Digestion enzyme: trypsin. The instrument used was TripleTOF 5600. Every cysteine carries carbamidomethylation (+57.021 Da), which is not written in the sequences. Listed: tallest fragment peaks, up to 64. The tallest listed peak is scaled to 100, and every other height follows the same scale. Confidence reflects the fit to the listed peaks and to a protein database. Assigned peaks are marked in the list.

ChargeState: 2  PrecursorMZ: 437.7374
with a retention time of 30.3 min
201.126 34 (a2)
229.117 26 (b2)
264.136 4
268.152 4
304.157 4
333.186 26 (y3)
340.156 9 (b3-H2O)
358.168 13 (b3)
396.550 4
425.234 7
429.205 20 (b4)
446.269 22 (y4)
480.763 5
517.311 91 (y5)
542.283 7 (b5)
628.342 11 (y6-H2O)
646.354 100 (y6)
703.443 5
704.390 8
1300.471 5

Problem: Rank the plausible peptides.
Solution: DLEAISAR (99%)

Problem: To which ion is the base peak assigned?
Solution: Assignment for m/z 646.354: y6, i.e. the last 6 residues (EAISAR), charge 1+.

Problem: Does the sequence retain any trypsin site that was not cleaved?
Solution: None present.